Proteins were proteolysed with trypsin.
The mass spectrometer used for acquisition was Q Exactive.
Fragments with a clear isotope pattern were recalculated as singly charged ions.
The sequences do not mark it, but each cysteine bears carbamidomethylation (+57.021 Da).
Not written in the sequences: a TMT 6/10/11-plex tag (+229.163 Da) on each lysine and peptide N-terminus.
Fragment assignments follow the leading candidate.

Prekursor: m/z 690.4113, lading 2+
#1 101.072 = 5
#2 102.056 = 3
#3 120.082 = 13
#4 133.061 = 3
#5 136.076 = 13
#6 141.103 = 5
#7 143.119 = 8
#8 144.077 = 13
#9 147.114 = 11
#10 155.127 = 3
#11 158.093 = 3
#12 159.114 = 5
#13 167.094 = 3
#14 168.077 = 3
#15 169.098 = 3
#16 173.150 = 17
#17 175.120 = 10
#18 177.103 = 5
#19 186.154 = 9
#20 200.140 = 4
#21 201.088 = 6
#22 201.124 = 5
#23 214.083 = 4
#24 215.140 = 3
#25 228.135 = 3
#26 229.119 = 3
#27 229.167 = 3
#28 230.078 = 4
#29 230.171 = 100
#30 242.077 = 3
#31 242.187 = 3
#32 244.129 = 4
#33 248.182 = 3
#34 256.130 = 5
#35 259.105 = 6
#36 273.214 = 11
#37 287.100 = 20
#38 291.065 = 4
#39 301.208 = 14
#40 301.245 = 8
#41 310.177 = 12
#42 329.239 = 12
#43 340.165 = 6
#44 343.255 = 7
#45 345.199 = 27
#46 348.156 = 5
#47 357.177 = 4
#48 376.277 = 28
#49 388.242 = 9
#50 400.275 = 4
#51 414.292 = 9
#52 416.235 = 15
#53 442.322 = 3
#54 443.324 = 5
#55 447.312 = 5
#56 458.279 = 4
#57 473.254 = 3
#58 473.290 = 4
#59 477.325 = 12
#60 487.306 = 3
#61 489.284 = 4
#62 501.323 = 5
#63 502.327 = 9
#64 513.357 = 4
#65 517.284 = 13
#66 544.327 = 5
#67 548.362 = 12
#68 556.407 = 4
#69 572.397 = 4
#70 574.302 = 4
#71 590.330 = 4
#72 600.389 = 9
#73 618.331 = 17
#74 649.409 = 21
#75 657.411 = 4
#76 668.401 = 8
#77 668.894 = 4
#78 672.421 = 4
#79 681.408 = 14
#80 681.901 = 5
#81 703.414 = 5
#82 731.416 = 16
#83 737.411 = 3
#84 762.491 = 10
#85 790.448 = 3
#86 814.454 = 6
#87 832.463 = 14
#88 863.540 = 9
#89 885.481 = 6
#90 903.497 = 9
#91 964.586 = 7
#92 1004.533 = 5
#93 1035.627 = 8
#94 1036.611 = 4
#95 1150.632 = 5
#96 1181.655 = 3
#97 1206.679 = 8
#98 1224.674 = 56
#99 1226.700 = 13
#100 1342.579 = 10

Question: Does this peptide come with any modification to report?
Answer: No, there is none to report.

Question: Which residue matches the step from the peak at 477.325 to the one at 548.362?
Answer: That is a gap of 71.037, so it matches alanine (A) (residue mass 71.037).

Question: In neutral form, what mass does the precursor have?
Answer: 1378.808 Da; that is (m/z − 1.00728) times 2.

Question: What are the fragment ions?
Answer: y1 376.277, y2 477.325, y3 548.362, y4 649.409, y5 762.491, y6 863.540, y7 964.586, y8 1035.627, b1 345.199, b2 416.235, b3 517.284, b4 618.331, b5 731.416, b6 832.463, b7 903.497, b6-H2O 814.454, a2 388.242, a3 489.284, parent-H2O 2+ 681.408, parent-NH3 2+ 681.901, cleaved tag 230.171

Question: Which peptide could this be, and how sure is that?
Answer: DATTLTATK
Match probability: 0.99
Close rivals: n/a

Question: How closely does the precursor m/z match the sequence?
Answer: m/z (calc) = 690.4109; error = +0.5 ppm.

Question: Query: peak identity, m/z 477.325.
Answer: You are looking at y2 at m/z 477.325, which corresponds to the last 2 residues (TK), charge 1+.

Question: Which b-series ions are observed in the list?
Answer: b1, b2, b3, b4, b5, b6 and b7.